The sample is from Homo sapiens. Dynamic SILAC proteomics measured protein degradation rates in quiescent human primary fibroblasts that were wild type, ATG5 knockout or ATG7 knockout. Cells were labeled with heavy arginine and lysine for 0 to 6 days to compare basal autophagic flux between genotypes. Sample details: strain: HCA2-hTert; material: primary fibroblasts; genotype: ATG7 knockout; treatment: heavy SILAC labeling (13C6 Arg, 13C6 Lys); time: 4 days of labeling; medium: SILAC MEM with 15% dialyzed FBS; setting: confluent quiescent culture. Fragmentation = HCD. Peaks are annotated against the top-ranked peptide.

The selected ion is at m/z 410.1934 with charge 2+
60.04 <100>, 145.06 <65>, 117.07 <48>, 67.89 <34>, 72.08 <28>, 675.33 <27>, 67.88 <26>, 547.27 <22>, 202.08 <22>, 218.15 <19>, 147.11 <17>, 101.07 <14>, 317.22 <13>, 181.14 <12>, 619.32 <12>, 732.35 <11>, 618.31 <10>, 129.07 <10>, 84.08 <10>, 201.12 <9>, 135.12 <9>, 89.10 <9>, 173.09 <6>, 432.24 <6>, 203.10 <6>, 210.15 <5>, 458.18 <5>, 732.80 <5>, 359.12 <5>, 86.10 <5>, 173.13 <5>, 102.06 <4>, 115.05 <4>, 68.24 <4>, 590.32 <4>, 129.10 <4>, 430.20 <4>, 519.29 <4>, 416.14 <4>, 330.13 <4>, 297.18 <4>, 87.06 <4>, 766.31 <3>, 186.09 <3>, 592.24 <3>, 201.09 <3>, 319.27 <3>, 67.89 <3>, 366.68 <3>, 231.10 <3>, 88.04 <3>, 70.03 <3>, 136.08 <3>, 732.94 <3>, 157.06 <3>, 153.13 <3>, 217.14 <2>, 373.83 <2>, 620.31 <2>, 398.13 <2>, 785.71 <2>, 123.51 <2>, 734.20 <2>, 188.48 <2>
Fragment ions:
- 60.04: a(1)
- 72.08: immonium V
- 84.08: immonium K-NH3
- 87.06: int. GG-CO
- 88.04: immonium D
- 101.07: int. GA-CO
- 115.05: int. GG
- 117.07: a(2)
- 129.07: int. GA
- 129.10: y(1)-H2O
- 145.06: b(2)
- 147.11: y(1)
- 186.09: int. GGA
- 201.12: y(2)-NH3
- 202.08: b(3)
- 218.15: y(2)
- 317.22: y(3)
- 330.13: int. DDV
- 359.12: int. GADD
- 366.68: y(8)(2+)
- 432.24: y(4)
- 547.27: y(5)
- 618.31: y(6)
- 675.33: y(7)
- 732.35: y(8)
Interpretation: SGGADDVAK, 99%
Chemical formula: C32H54N10O15; Error: -5.8 ppm; Share of listed intensity explained: 68%; Bonds covered: 8 of 8; Protein match: Cytoskeleton-associated protein 4 (CKAP4, Q07065); Species: Homo sapiens; Order not shown by the fragments: none